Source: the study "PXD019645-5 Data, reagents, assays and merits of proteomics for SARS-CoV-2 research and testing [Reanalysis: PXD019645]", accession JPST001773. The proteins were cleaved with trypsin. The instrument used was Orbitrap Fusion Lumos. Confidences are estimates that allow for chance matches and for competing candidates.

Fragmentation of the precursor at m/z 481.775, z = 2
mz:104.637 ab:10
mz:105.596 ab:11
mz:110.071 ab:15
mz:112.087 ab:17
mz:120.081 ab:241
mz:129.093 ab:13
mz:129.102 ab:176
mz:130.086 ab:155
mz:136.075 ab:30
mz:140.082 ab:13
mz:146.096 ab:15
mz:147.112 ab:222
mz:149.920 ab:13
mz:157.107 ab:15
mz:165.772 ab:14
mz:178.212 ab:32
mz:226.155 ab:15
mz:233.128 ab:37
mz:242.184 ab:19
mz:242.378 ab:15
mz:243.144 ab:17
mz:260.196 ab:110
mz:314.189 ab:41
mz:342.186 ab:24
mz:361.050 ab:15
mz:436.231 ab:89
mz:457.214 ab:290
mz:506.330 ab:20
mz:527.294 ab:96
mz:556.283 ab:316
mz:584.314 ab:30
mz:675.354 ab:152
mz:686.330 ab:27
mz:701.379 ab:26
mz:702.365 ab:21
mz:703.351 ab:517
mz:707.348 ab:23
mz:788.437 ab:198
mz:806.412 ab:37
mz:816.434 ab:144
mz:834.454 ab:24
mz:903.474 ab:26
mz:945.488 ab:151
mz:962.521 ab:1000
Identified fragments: y(1) 147.11, y(2) 260.20, y(4) 506.33, b(3) 342.19, b(4) 457.21, b(5) 556.28, b(6) 703.35, b(7) 816.43, y(1)-H2O 129.10, y(1)-NH3 130.09, y(2)-H2O 242.18, a(3) 314.19, a(6) 675.35, a(7) 788.44, imm. R-NH3 112.09, imm. F 120.08
Putative peptide: RNADVFLK
Assignment confidence: confident, 98%
Other contenders: none found
Modifications: none; Chemical formula: C43H71N13O12; Calculated mass: 961.5345 Da; Backbone bonds with an ion: 5 of 7